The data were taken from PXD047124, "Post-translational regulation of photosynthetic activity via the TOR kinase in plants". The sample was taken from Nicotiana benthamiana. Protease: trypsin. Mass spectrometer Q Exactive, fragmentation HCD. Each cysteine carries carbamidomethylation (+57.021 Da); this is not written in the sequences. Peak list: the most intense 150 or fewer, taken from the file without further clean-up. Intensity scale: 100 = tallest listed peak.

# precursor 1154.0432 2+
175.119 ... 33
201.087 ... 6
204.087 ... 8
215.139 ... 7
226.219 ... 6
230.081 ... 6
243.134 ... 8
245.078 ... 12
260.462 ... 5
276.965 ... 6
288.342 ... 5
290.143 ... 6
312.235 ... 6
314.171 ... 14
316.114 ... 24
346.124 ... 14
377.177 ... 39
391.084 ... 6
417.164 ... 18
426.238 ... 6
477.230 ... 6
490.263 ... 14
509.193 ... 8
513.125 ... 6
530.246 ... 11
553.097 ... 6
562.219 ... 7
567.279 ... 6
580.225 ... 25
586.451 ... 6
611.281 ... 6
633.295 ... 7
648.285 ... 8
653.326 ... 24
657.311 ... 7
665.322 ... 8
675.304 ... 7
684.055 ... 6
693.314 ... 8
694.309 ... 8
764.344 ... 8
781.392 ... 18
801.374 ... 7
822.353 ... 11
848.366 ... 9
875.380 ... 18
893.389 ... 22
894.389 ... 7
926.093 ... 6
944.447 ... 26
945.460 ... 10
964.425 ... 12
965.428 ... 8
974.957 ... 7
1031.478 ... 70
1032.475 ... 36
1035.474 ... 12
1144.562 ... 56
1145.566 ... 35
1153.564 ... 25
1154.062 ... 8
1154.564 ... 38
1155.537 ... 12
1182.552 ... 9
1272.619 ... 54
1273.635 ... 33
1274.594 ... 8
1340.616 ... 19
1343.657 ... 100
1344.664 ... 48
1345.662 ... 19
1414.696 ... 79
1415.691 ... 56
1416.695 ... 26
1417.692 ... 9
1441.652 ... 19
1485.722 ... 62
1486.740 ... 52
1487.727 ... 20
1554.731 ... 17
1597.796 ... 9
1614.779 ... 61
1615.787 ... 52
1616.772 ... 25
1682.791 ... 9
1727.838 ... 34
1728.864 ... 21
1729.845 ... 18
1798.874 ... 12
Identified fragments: [(175.12, "y1"), (290.14, "y2"), (377.18, "y3"), (490.26, "y4"), (653.33, "y5"), (781.39, "y6"), (944.45, "y7"), (1031.48, "y8"), (1144.56, "y9"), (1272.62, "y10"), (1343.66, "y11"), (1414.70, "y12"), (1485.72, "y13"), (1614.78, "y14"), (509.19, "b4"), (580.23, "b5"), (693.31, "b6"), (822.35, "b7"), (893.39, "b8"), (964.43, "b9"), (562.22, "b5-H2O"), (675.30, "b6-H2O"), (875.38, "b8-H2O"), (201.09, "internal EA"), (215.14, "internal LE-CO"), (243.13, "internal LE"), (245.08, "internal DE"), (314.17, "internal EAL"), (316.11, "internal DEA"), (346.12, "internal TDE"), (417.16, "internal TDEA"), (894.39, "b8 isotope"), (965.43, "b9 isotope"), (1032.48, "y8 isotope"), (1145.57, "y9 isotope"), (1344.66, "y11 isotope"), (1345.66, "y11 2nd isotope"), (1415.69, "y12 isotope"), (1416.70, "y12 2nd isotope"), (1417.69, "y12 3rd isotope"), (1615.79, "y14 isotope")]
Proposed peptides:
1) YTDEALEAAAQLSYQYISDR (0.99)
PTMs: none
Molecular formula: C101H151N25O37
Calculated mass: 2306.0703 Da
Precursor mass error: +0.7 ppm
Intensity explained: 66%
Bond coverage: 16 of 19
Observed mass: 2306.072 Da
Order not shown by the fragments: Y1-E4